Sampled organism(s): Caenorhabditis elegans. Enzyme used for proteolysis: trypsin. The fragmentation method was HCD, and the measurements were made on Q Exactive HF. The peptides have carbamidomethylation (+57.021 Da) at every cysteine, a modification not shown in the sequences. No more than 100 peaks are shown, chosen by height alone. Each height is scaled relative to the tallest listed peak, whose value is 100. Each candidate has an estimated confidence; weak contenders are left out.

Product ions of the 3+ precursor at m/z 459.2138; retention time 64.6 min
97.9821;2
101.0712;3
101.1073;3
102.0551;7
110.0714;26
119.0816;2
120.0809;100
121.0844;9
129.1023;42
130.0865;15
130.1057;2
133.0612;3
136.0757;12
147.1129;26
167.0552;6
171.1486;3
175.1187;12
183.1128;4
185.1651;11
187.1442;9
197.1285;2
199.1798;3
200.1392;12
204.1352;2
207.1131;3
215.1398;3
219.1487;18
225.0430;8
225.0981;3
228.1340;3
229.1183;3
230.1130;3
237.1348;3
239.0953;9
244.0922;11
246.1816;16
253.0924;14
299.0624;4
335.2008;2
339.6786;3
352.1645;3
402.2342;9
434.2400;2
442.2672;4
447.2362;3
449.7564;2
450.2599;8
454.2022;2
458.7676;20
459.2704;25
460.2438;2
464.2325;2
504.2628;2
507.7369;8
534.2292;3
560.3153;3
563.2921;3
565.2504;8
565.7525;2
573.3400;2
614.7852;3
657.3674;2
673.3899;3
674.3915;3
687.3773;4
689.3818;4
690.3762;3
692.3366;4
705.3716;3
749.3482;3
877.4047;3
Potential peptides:
1. FVDHQNMEEVK, probability 0.99
Modified residues: none; Precursor error: -3.1 ppm; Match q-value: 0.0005; Protein: Dehydrogenase/reductase SDR family member 1 (dhs-9, Q9N538); Residues: 70-80; Organism: Caenorhabditis elegans; Stretches of unproven order: N6-M7
Assignments:
101.07 Imm-Q
101.11 Imm-K
102.06 Imm-E
110.07 Imm-H
120.08 Imm-F
121.08 Imm-F M+1
129.10 y1-H2O
130.09 y1-NH3
130.11 y1-H2O M+1
147.11 y1
219.15 a2
225.10 int(DH-CO)
229.12 int(EV)
246.18 y2
253.09 int(DH)
504.26 y4
507.74 y8²⁺
565.25 y9²⁺
565.75 y9²⁺ M+1
614.79 y10²⁺
749.35 y6
877.40 y7